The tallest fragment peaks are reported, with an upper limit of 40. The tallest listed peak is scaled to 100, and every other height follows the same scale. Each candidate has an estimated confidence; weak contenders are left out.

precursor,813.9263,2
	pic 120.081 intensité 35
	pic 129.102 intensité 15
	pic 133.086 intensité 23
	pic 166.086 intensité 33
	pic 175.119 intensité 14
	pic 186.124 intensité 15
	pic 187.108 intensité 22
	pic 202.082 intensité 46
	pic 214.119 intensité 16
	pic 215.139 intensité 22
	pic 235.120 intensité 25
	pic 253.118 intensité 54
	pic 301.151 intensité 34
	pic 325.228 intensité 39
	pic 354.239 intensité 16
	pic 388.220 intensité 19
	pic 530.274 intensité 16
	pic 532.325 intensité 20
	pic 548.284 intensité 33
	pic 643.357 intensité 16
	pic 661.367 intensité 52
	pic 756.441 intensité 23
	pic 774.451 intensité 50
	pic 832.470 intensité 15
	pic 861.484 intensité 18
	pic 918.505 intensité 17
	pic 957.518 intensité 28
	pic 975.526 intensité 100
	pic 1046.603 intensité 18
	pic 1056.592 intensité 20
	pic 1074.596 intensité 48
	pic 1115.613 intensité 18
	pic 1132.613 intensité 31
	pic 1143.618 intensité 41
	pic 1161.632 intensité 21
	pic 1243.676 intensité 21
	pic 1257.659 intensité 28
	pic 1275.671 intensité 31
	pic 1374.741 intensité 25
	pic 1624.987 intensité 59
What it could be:
* ELPHALISGGVSNVSF (prob. 99%)
Mods: none
Calculated monoisotopic mass: 1625.8413 Da
Share of listed intensity explained: 77%
Backbone bonds with an ion: 11 of 15
Specificity: one end was not made by the enzyme
Stretches of unproven order: E1-A5
Peaks accounted for:
y1 +F: 166.086
y2 +S: 253.118
b5: 548.284
b6 +L: 661.367
b7 +I: 774.451
b8 +S: 861.484
b9 +G: 918.505
b10 +G: 975.526
b11 +V: 1074.596
b12 +S: 1161.632
b13 +N: 1275.671
b14 +V: 1374.741
b5-H2O: 530.274
b6-H2O: 643.357
b7-H2O: 756.441
b10-H2O: 957.518
b11-H2O: 1056.592
b12-H2O: 1143.618
b13-H2O: 1257.659
a2: 215.139
a11: 1046.603
internal NV-CO: 186.124
internal VS: 187.108
internal SN: 202.082
internal NV: 214.119
internal PH: 235.120
internal VSN: 301.151
internal PHALI: 532.325
F immonium: 120.081

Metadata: enzyme=trypsin. Measurements were performed with Q Exactive as the instrument. Peaks come from MaxQuant's processed lists, in which most multiply charged fragments are given as 1+.